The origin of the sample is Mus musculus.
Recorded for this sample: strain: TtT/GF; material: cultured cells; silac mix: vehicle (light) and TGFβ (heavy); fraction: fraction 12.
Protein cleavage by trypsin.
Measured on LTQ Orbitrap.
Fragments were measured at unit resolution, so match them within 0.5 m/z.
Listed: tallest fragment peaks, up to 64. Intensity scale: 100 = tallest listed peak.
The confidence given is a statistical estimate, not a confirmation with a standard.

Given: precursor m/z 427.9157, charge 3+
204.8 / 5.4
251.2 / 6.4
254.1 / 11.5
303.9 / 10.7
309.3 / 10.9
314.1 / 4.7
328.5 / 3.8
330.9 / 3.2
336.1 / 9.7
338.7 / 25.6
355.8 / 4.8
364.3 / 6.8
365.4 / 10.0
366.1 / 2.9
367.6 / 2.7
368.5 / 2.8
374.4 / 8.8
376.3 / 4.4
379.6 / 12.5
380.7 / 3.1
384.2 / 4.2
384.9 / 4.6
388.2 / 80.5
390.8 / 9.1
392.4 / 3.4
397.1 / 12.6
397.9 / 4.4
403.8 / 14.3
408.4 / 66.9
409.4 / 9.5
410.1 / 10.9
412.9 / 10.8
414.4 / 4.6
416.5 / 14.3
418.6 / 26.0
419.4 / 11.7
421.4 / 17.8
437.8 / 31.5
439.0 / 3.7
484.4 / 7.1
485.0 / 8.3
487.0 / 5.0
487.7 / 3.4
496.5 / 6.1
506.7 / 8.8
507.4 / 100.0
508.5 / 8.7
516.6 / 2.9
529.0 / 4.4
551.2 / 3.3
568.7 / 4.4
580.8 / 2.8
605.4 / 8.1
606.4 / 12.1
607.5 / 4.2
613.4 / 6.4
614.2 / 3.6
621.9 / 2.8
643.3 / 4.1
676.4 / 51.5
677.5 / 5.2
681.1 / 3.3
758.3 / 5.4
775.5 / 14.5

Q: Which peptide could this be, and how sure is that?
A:
* HVVPNEVVVQR[Label:13C(6)] (confidence 99%)

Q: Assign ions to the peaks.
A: 309.3 y2, 408.4 y3, 507.4 y4, 606.4 y5, 303.9 y5++, 368.5 y6++, 336.1 b3, 676.4 b6, 338.7 b6++, 775.5 b7, 388.2 b7++, 437.8 b8++, 409.4 y3 M+1, 508.5 y4 M+1, 607.5 y5 M+1, 677.5 b6 M+1